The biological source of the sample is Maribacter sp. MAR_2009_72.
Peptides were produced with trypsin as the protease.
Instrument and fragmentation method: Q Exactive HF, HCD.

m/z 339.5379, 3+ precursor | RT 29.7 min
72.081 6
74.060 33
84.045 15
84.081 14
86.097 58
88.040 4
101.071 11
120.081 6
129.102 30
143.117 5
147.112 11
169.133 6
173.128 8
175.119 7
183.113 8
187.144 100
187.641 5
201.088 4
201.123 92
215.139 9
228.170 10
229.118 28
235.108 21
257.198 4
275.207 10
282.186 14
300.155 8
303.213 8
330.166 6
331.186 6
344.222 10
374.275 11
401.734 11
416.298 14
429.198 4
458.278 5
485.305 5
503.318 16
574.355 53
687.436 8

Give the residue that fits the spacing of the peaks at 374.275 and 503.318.
The gap comes to 129.043. The residue that fits is glutamate (E), residue mass 129.043.

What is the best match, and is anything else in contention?
TLDLAEVKK
Certainty: very high, 99%

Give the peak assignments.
{"147.11": "y1", "74.06": "y1++", "275.21": "y2", "374.28": "y3", "187.64": "y3++", "503.32": "y4", "574.36": "y5", "687.44": "y6", "344.22": "y6++", "401.73": "y7++", "458.28": "y8++", "215.14": "b2", "330.17": "b3", "129.10": "y1-H2O", "257.20": "y2-H2O", "485.31": "y4-H2O", "187.14": "a2", "201.09": "AE internal", "201.12": "LD-CO internal", "228.17": "VK internal", "229.12": "LD internal", "300.16": "DLA internal", "429.20": "DLAE internal", "72.08": "imm(V)", "84.05": "imm(E-H2O)", "84.08": "imm(K-NH3)", "86.10": "imm(L/I)", "88.04": "imm(D)"}